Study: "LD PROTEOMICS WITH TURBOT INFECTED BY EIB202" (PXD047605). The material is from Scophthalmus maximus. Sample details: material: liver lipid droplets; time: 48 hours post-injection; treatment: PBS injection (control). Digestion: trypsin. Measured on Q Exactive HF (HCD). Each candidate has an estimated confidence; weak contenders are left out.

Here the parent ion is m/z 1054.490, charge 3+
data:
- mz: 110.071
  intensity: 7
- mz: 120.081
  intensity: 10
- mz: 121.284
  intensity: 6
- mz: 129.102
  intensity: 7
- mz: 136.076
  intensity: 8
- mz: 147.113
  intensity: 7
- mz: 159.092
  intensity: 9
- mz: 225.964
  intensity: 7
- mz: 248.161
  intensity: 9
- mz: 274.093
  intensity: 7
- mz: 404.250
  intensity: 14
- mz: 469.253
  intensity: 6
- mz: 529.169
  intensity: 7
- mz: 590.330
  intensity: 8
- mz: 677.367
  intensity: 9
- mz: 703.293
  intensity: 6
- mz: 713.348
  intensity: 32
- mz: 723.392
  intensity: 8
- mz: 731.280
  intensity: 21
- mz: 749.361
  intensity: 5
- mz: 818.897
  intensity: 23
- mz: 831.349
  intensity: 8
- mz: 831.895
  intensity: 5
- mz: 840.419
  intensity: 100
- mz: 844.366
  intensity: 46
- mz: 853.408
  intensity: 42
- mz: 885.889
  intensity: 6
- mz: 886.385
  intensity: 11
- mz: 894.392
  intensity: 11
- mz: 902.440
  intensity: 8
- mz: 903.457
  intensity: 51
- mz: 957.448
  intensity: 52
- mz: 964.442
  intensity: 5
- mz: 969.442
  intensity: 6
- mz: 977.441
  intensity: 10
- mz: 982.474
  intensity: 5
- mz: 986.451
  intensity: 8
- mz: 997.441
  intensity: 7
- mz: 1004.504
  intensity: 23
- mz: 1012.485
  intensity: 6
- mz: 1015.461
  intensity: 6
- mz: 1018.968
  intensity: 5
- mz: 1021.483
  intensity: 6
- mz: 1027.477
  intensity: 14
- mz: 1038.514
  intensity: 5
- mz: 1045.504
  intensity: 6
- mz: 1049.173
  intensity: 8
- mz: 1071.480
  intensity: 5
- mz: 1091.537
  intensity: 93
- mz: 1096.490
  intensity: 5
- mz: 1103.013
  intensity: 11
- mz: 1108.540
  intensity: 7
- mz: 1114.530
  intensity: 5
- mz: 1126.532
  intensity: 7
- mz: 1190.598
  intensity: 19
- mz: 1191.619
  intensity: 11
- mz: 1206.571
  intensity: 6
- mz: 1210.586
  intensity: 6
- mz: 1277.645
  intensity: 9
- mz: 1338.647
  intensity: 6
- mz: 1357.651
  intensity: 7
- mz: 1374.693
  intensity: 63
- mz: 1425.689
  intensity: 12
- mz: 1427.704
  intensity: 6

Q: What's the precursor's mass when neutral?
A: 3160.448 Da, obtained as 3 × (m/z − 1.00728).

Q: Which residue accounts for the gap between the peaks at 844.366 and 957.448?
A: gap=113.082; residue=leucine or isoleucine (L/I); residue mass=113.084

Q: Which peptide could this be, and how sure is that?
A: DYWEHILPASGRPNC[Trioxidation]PSVSTPESWGVTK 0.90

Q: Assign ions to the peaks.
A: y1 (147.113), y2 (248.161), y4 (404.250), y5 (590.330), y6 (677.367), y8 (903.457), y9 (1004.504), y10 (1091.537), y11 (1190.598), y12 (1277.645), y13 (1374.693), y19²⁺ (1018.968), y21²⁺ (1103.013), b5 (731.280), b6 (844.366), b7 (957.448), b12 (1425.689), b12²⁺ (713.348), b14²⁺ (818.897), b15²⁺ (894.392), y1-H2O (129.102), y13-NH3 (1357.651), b15-NH3²⁺ (885.889), b17-H2O²⁺ (977.441), int. PASGR (469.253), immonium H (110.071), immonium Y (136.076), immonium W (159.092), b15-NH3²⁺ isotope (886.385)